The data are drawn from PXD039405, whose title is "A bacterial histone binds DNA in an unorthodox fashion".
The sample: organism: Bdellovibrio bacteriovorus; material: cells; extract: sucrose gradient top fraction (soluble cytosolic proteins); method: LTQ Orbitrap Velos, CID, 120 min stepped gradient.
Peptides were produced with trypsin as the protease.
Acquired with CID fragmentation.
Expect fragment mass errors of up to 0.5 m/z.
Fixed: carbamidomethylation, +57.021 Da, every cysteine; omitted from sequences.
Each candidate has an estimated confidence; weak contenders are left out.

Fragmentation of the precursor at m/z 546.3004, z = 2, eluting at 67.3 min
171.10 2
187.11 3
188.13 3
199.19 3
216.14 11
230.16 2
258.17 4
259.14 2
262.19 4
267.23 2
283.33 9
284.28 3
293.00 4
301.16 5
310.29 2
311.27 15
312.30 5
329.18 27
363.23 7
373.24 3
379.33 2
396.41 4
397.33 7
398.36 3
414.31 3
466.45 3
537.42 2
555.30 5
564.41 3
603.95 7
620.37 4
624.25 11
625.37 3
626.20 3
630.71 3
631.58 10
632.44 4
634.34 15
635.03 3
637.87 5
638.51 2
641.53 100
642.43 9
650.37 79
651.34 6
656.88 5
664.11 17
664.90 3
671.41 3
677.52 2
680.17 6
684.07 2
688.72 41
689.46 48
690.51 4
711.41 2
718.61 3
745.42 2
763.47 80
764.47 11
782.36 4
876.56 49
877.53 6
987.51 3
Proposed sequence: NTLLLSSTDK
Conf.: 99%
PTMs: none
Elemental formula: C46H82N12O18
Mass error: -0.7 ppm
Share of listed intensity explained: 47%
Bond coverage: 7 of 9
Source protein: Uncharacterized protein (Bd2211, Q6ML12)
Location: 45-54
Observed mass: 1090.586 Da
Order taken from the database: N1-T2, D9-K10
Fragment assignments: 188.13 = a2, 199.19 = b2-NH3, 216.14 = b2, 262.19 = y2, 301.16 = a3, 311.27 = b3-H2O, 329.18 = b3, 363.23 = y3, 414.31 = a4, 555.30 = b5, 642.43 = b6, 650.37 = y6, 651.34 = y6 iso1, 711.41 = b7-H2O, 745.42 = y7-H2O, 763.47 = y7, 764.47 = y7 iso1, 876.56 = y8, 877.53 = y8 iso1